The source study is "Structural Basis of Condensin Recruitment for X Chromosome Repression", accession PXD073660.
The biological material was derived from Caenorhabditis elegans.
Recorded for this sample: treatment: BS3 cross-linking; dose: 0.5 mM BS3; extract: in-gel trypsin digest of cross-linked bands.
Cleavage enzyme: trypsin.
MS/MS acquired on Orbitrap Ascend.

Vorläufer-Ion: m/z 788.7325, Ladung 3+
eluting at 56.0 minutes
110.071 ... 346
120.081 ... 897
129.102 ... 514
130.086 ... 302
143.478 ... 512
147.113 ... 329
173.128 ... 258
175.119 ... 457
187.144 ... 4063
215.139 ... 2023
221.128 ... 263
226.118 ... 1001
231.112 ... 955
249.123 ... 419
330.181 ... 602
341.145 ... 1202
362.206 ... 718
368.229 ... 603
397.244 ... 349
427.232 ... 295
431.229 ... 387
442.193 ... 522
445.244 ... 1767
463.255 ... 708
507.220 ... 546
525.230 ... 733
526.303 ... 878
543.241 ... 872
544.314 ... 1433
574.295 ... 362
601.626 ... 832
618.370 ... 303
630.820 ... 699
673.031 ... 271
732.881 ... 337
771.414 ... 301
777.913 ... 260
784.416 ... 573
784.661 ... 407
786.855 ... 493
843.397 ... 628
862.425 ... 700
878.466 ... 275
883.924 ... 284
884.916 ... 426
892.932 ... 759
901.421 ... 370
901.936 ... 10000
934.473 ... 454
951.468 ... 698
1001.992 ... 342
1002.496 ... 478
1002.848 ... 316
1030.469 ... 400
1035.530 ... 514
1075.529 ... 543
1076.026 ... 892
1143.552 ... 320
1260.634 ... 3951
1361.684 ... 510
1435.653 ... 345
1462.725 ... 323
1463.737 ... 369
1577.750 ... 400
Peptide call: TIFTVPQDTTPGATSNDLHHLV
Confidence in the match: 99%
PTMs: none | Formula: C104H162N28O35 | Explained intensity: 74% | Observed mass: 2363.176 Da | Residues whose order the peaks leave open: T1-I2, P6-Q7, P11-A13, S15-D17, L18-H19, H20-V22
Assigned peaks:
368.229,y3
618.370,y5
934.473,y8
1035.530,y9
1260.634,y12
630.820,y12++
1361.684,y13
1462.725,y14
1577.750,y15
901.936,y17++
951.468,y18++
1001.992,y19++
1075.529,y20++
215.139,b2
362.206,b3
463.255,b4
892.932,y17-H2O++
445.244,b4-H2O
544.314,b5-H2O
187.144,a2
221.128,int(FT-CO)
226.118,int(PQ)
231.112,int(FT-H2O)
249.123,int(FT)
341.145,int(PQD)
442.193,int(PQDT)
543.241,int(PQDTT)
110.071,Imm-H
120.081,Imm-F
1002.496,y19++ isotope
1076.026,y20++ isotope
1463.737,y14 isotope